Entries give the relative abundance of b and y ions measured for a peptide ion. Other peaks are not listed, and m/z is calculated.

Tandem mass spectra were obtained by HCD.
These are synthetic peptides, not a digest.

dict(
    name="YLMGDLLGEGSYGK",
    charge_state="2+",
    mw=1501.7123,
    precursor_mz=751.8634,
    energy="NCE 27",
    peaks=[(147.113, 4, "y1"), (204.134, 10, "y2"), (277.155, 84, "b2"), (367.198, 7, "y3"), (408.195, 4, "b3"), (454.230, 3, "y4"), (465.217, 2, "b4"), (511.251, 16, "y5"), (580.244, 11, "b5"), (613.790, 16, "y12 2+"), (640.294, 6, "y6"), (670.332, 6, "y13 2+"), (693.328, 9, "b6"), (697.315, 77, "y7"), (806.412, 6, "b7"), (810.399, 41, "y8"), (923.483, 20, "y9"), (1038.510, 16, "y10"), (1095.532, 68, "y11"), (1226.572, 100, "y12"), (1339.656, 7, "y13")]
)

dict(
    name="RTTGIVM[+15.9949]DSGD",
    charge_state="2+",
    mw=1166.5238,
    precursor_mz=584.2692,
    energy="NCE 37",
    peaks=[(134.045, 31, "y1"), (191.066, 37, "y2"), (258.156, 4, "b2"), (278.098, 9, "y3"), (314.692, 7, "b6 2+"), (359.204, 4, "b3"), (388.210, 5, "b7 2+"), (393.125, 4, "y4"), (416.225, 19, "b4"), (529.309, 91, "b5"), (540.161, 4, "y5"), (628.378, 100, "b6"), (639.229, 1, "y6"), (775.413, 18, "b7"), (890.440, 16, "b8"), (977.472, 4, "b9")]
)

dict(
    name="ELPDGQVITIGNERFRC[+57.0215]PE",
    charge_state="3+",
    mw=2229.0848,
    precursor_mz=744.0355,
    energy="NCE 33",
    peaks=[(148.060, 13, "y1"), (243.134, 11, "b2"), (245.113, 39, "y2"), (340.187, 2, "b3"), (405.144, 3, "y3"), (432.711, 4, "y6 2+"), (497.232, 13, "y7 2+"), (561.245, 2, "y4"), (582.764, 8, "y9 2+"), (639.306, 9, "y10 2+"), (689.830, 40, "y11 2+"), (708.313, 2, "y5"), (746.372, 81, "y12 2+"), (795.906, 68, "y13 2+"), (859.936, 15, "y14 2+"), (864.414, 4, "y6"), (888.446, 100, "y15 2+"), (945.960, 79, "y16 2+"), (994.486, 84, "y17 2+")]
)